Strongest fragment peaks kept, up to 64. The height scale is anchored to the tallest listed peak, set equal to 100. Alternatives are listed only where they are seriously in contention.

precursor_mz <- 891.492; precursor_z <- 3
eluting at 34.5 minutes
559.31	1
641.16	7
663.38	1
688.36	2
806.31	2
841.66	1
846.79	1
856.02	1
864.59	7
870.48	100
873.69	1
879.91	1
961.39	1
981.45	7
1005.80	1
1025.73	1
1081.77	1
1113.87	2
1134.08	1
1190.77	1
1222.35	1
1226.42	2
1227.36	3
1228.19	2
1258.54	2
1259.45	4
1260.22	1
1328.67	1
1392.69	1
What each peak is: y7 2+ (641.16), b10 (1392.69)
Candidate peptides: {"(+229.16)-SLEEM(+15.99)NINTDIFK(+229.16)SEAK(+229.16)": 0.90}
Modifications: a TMT 6/10/11-plex tag on the N-terminus, oxidation on M5, a TMT 6/10/11-plex tag on K13 and a TMT 6/10/11-plex tag on K17; Share of listed intensity explained: 5%; Backbone bonds with an ion: 1 of 16; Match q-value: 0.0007

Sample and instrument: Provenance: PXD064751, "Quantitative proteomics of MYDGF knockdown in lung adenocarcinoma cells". Sample source (organism): Homo sapiens. Digestion: trypsin. For these measurements the instrument was Orbitrap Fusion Lumos and fragmentation was done by CID. The fragment scans are low resolution (about ±0.5 m/z).